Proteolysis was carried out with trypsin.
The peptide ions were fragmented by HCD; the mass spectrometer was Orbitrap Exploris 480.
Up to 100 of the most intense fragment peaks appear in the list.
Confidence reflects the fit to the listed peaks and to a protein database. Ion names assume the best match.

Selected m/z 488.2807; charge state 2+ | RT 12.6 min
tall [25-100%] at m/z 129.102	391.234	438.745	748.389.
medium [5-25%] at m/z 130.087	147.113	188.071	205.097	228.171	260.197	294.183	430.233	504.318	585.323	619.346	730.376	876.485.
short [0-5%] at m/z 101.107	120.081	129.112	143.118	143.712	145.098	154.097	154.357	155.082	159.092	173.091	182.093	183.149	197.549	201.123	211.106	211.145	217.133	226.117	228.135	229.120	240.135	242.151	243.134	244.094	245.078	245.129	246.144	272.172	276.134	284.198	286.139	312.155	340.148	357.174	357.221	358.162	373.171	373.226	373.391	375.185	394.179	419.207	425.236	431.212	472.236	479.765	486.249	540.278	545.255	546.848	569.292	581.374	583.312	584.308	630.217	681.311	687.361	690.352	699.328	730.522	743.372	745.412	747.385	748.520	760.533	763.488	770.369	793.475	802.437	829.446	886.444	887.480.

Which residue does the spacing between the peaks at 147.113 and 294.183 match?
The match is phenylalanine (F): gap 147.070, residue mass 147.068.

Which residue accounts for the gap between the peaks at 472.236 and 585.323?
Taking the difference yields 113.087, in agreement with leucine or isoleucine (L/I), residue mass 113.084.

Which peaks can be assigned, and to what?
147.113 (y_1) | 294.183 (y_2) | 391.234 (y_3) | 504.318 (y_4) | 619.346 (y_5) | 748.389 (y_6) | 876.485 (y_7) | 438.745 (y_7++) | 228.171 (b_2) | 472.236 (b_4) | 585.323 (b_5) | 829.446 (b_7) | 129.102 (y_1-H2O) | 130.087 (y_1-NH3) | 373.226 (y_3-H2O) | 730.376 (y_6-H2O) | 430.233 (y_7-NH3++) | 211.145 (b_2-NH3) | 479.765 (p-NH3++) | 201.123 (int(DL-CO)) | 217.133 (int(PF-CO)) | 229.120 (int(DL)) | 245.078 (int(ED)) | 245.129 (int(PF)) | 340.148 (int(EDL-H2O)) | 358.162 (int(EDL)) | 373.171 (int(KED)) | 101.107 (immonium K) | 120.081 (immonium F)

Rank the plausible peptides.
VKEDLPFK
Certainty: confident

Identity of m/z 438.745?
That peak, m/z 438.745, is y_7++: the last 7 residues (KEDLPFK), charge 2+.